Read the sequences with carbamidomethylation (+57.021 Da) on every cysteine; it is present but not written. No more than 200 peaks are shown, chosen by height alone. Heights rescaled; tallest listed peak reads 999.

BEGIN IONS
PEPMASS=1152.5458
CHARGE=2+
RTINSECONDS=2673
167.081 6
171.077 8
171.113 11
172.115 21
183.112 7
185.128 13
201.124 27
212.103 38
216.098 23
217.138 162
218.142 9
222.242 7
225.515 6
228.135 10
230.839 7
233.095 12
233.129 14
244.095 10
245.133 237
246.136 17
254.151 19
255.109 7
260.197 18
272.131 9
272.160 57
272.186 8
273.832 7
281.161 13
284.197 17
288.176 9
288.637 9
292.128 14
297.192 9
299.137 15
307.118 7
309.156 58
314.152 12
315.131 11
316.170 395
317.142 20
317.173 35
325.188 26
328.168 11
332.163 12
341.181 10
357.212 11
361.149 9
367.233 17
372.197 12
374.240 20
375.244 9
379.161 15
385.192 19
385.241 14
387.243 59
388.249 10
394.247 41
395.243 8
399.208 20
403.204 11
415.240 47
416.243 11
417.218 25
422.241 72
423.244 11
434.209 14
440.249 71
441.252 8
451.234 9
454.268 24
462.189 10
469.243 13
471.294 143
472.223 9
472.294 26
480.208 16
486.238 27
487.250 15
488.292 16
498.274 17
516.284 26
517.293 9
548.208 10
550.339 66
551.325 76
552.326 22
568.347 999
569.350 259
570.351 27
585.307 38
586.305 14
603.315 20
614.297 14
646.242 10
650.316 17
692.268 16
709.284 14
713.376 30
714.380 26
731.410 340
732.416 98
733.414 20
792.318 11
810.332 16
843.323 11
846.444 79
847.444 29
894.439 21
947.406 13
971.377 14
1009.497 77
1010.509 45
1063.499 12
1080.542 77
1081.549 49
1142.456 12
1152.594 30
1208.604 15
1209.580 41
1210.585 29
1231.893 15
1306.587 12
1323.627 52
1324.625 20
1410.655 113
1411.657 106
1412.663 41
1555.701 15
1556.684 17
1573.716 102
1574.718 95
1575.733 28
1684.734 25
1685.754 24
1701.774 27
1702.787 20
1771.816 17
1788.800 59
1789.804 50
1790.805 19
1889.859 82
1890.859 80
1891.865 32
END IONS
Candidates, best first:
1) MLAVTSQYSNEAYDYPPNIK, probability 99%
Molecular formula: C103H154N24O34S
Calculated monoisotopic mass: 2303.0780 Da
Error: -0.4 ppm
From protein: BAR domain-containing protein (FUG_LOCUS511941, A0A679NUG2)
Residues: 69-88
Protein's organism: Gibberella zeae
Measured neutral mass: 2303.077 Da
Order not fixed by the main ion series: M1-L2, I19-K20
Peak assignments: 260.197 (y2 +IK), 374.240 (y3 +N), 471.294 (y4 +P), 568.347 (y5 +P), 731.410 (y6 +Y), 846.444 (y7 +D), 1009.497 (y8 +Y), 1080.542 (y9 +A), 1209.580 (y10 +E), 1323.627 (y11 +N), 1410.655 (y12 +S), 1573.716 (y13 +Y), 1701.774 (y14 +Q), 1788.800 (y15 +S), 1889.859 (y16 +T), 245.133 (b2 +ML), 316.170 (b3 +A), 415.240 (b4 +V), 516.284 (b5 +T), 603.315 (b6 +S), 894.439 (b8 +QY), 357.212 (y3-17), 454.268 (y4-17), 551.325 (y5-17), 1063.499 (y9-17), 1306.587 (y11-17), 1684.734 (y14-17), 498.274 (b5-18), 585.307 (b6-18), 713.376 (b7-18), 217.138 (a2), 288.176 (a3), 387.243 (a4), 488.292 (a5), 171.113 (AV internal), 183.112 (VT-18 internal), 185.128 (LA internal), 201.124 (VT internal), 212.103 (PN internal), 216.098 (SQ internal), 228.135 (NI internal), 244.095 (NE internal), 254.151 (AVT-18 internal), 272.160 (AVT internal), 284.197 (LAV internal), 292.128 (QY internal), 309.156 (PPN internal), 315.131 (NEA internal), 325.188 (PNI internal), 361.149 (SQY-18 internal), 379.161 (SQY internal), 422.241 (PPNI internal), 472.223 (YPPN internal), 480.208 (TSQY internal), 218.142 (a2 M+1), 246.136 (b2 M+1), 317.173 (b3 M+1), 375.244 (y3 M+1), 388.249 (a4 M+1), 416.243 (b4 M+1), 423.244 (PPNI internal M+1), 472.294 (y4 M+1), 552.326 (y5-17 M+1), 569.350 (y5 M+1), 570.351 (y5 M+2), 714.380 (b7-18 M+1), 732.416 (y6 M+1), 733.414 (y6 M+2), 847.444 (y7 M+1), 1010.509 (y8 M+1), 1081.549 (y9 M+1), 1210.585 (y10 M+1), 1324.625 (y11 M+1), 1411.657 (y12 M+1), 1412.663 (y12 M+2), 1574.718 (y13 M+1), 1575.733 (y13 M+2), 1702.787 (y14 M+1), 1789.804 (y15 M+1), 1790.805 (y15 M+2), 1890.859 (y16 M+1), 1891.865 (y16 M+2)

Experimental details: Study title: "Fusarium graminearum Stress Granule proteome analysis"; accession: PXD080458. Sample: Fusarium graminearum. Digestion was done with trypsin. Spectrometer: Q Exactive.